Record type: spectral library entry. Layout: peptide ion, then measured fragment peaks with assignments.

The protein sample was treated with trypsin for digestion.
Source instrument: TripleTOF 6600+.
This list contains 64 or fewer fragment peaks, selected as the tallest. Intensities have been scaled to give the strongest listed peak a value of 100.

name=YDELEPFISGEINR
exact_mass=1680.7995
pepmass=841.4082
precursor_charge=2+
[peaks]
(136.071, 2%), (147.112, 2%), (159.080, 2%), (175.124, 3%), (214.116, 7%), (214.158, 2%)
(215.135, 2%), (245.072, 2%), (251.098, 2%) [a2], (263.103, 2%), (274.104, 2%) [internal SGE], (279.098, 8%) [b2]
(358.162, 4%) [internal DEL], (361.202, 2%), (363.128, 2%), (402.245, 7%) [y3], (408.138, 18%) [b3], (475.217, 3%)
(487.211, 3%), (491.177, 2%), (492.158, 3%), (493.229, 3%) [a4], (516.783, 5%) [y9++], (521.220, 14%) [b4]
(604.268, 2%), (605.255, 3%), (622.264, 8%), (632.249, 2%) [b5-H2O], (650.268, 15%) [b5], (675.344, 18%) [y6]
(714.340, 2%), (734.324, 2%), (737.381, 2%), (747.318, 3%) [b6], (788.423, 5%) [y7], (804.071, 2%)
(839.427, 2%), (920.479, 2%), (921.387, 2%), (935.495, 5%) [y8], (936.805, 5%), (937.141, 4%)
(940.466, 2%), (1007.463, 3%) [b8], (1008.167, 2%), (1029.259, 2%), (1030.350, 2%), (1032.547, 100%) [y9]
(1040.867, 4%), (1052.522, 2%), (1161.580, 19%) [y10], (1162.618, 4%), (1193.506, 1%), (1193.577, 2%)
(1254.572, 2%), (1255.495, 1%), (1274.676, 10%) [y11], (1275.637, 1%), (1275.713, 2%), (1404.688, 3%)
(1417.668, 2%)
P(correct): 0.99

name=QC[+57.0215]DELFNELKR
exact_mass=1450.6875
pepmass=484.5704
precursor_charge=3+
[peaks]
(130.066, 7%), (130.085, 7%), (136.081, 14%), (159.076, 14%), (159.099, 7%), (173.135, 14%)
(214.090, 14%), (244.075, 14%), (245.075, 14%) [internal DE], (272.072, 21%) [b2-NH3], (395.216, 14%) [y6-NH3++], (403.728, 29%) [y6++]
(460.271, 21%) [y7++], (472.895, 21%), (478.569, 100%) [p-H2O+++], (478.896, 36%) [p-NH3+++], (521.332, 21%), (525.295, 21%)
(582.308, 36%) [y9++], (582.798, 21%), (608.323, 21%), (628.234, 21%) [b5-H2O], (647.814, 15%), (659.377, 36%) [y5]
(660.401, 14%), (662.326, 16%) [y10++], (662.820, 21%), (708.319, 29%), (793.358, 14%), (806.442, 36%) [y6]
(811.355, 7%), (811.407, 7%), (817.442, 14%), (968.474, 6%), (1016.487, 6%), (1142.606, 7%)
P(correct): 0.99

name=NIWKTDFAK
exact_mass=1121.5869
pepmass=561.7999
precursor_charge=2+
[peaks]
(130.087, 4%) [y1-NH3], (133.040, 3%), (147.114, 3%) [y1], (173.060, 3%), (175.117, 3%), (200.103, 1%)
(200.140, 11%) [a2], (201.147, 4%), (205.081, 3%), (215.138, 5%), (218.143, 5%), (228.140, 4%)
(245.125, 3%), (375.164, 3%), (414.216, 6%) [b3], (429.246, 3%), (448.233, 8%) [y7++], (467.763, 3%)
(476.214, 3%), (480.243, 4%) [y4], (485.224, 3%), (499.250, 3%), (534.209, 5%), (535.237, 3%)
(553.285, 12%) [p-NH3++], (553.797, 3%), (581.279, 4%), (582.309, 3%), (588.297, 3%), (704.287, 3%)
(709.383, 6%) [y6], (747.398, 4%), (749.349, 3%), (756.375, 7%), (758.383, 7%) [b6], (773.391, 3%)
(789.365, 3%), (819.340, 4%), (862.447, 3%), (895.468, 28%) [y7], (905.447, 3%) [b7], (908.385, 3%)
(934.513, 4%), (976.474, 4%) [b8], (1041.472, 1%), (1122.594, 100%) [p], (1156.559, 1%), (1268.590, 1%)
(1284.511, 1%)
P(correct): 0.99

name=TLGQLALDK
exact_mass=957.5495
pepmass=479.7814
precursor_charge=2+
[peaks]
(120.079, 4%), (187.109, 2%), (187.144, 46%) [a2], (215.140, 33%) [b2], (216.137, 5%), (236.042, 4%)
(262.137, 5%) [y2], (291.955, 4%), (359.205, 4%), (363.924, 4%), (373.176, 4%), (383.184, 4%)
(400.224, 5%) [b4], (405.945, 11%), (443.888, 5%), (461.949, 4%), (470.777, 9%) [p-H2O++], (559.341, 4%) [y5]
(632.333, 9%), (633.323, 4%), (687.370, 2%), (687.426, 4%), (700.331, 2%), (700.383, 2%)
(727.365, 4%), (744.423, 100%) [y7], (857.417, 2%), (857.503, 4%) [y8], (905.431, 2%), (1022.405, 2%)
(1161.634, 2%), (1277.569, 2%)
P(correct): 0.95